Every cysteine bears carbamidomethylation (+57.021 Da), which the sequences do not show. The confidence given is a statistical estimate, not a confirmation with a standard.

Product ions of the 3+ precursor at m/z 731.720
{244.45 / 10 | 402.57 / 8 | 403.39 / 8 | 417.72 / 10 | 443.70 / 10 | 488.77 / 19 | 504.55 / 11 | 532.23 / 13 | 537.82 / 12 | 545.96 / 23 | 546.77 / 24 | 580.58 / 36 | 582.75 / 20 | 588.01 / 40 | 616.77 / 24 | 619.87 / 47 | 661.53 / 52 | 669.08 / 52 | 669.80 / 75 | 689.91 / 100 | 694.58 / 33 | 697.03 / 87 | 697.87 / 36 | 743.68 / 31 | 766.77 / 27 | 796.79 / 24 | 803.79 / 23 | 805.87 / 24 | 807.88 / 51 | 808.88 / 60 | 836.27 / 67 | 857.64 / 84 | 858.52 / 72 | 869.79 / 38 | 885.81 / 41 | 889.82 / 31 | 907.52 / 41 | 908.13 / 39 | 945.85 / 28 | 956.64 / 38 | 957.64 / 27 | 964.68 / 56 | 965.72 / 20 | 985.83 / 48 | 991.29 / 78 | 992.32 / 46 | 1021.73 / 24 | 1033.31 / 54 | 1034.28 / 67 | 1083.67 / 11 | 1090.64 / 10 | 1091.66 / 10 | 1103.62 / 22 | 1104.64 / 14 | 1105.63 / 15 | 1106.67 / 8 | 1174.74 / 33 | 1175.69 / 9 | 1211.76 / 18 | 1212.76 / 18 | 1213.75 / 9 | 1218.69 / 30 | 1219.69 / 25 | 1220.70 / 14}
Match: KHKQPALTADFVNYYLER, 0.99
Formula: C101H153N27O28
Intensity explained: 30%
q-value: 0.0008
Observed mass: 2192.138 Da
Residues the ladder does not order: K3-L7, T8-A9, Y15-L16, E17-R18
Annotation:
y4 580.58
y5 743.68
y6 857.64
y7 956.64
y8 1103.62
y9 1218.69
y16 2+ 964.68
y17 2+ 1033.31
b7 803.79
b7 2+ 402.57
b9 2+ 488.77
b10 1090.64
b10 2+ 545.96
b12 2+ 669.08
b14 2+ 807.88
b16 2+ 945.85
b4-H2O 504.55
y7 M+1 957.64
y8 M+1 1104.64
y9 M+1 1219.69

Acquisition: The analysed material came from Gallus gallus. The protease used was trypsin. Instrument used: LTQ Orbitrap Velos. Low-resolution MS/MS; allow 0.5 m/z on fragment masses.